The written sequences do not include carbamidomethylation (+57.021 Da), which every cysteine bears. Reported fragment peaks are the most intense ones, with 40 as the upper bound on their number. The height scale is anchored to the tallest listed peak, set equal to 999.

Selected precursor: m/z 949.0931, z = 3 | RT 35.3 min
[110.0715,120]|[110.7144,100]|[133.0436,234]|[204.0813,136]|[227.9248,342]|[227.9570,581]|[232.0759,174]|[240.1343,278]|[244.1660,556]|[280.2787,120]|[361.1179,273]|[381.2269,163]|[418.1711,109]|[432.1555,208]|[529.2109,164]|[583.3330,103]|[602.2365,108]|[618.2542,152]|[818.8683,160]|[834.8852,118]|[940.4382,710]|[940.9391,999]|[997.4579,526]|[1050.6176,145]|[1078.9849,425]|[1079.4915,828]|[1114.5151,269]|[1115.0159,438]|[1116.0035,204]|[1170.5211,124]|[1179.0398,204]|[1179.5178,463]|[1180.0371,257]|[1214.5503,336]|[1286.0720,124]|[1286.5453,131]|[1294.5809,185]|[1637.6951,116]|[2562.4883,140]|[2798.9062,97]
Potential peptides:
1. ASVCAEAYNPDEEEDDAESRIIHPK, 0.90
Chemical formula: C118H181N33O47S; Error: +2.3 ppm; Intensity explained: 71%; Cleavages seen: 10 of 24; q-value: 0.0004
Peak assignments: y2 (244.1660), y3 (381.2269), y9 (1050.6176), y16^2+ (940.4382), y17^2+ (997.4579), y18^2+ (1078.9849), y19^2+ (1114.5151), y20^2+ (1179.0398), y21^2+ (1214.5503), y22^2+ (1294.5809), b4 (418.1711), b6 (618.2542), y20-NH3^2+ (1170.5211), y22-NH3^2+ (1286.0720), b3-H2O (240.1343), internal CA-CO (204.0813), internal CA (232.0759), internal CAE (361.1179), internal CAEA (432.1555), imm H (110.0715), imm C(cam) (133.0436), y16^2+ 13C (940.9391), y18^2+ 13C (1079.4915), y19^2+ 13C (1115.0159)

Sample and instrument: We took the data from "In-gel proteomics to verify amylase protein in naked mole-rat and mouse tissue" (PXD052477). Species in the dataset: Mus musculus and Heterocephalus glaber. The study asks how naked mole-rat hearts handle glycogen under anoxia and whether amylase protein is present in naked mole-rat and mouse organs. Heart, liver and brain homogenates from both species were separated by SDS-PAGE, and bands in the expected amylase size ranges were excised and analysed by proteomics to verify amylase. Experimental condition: extract: in-gel tryptic digest. Enzymatic digestion was performed using trypsin. Fragmentation by HCD; spectra measured on Orbitrap Exploris 480.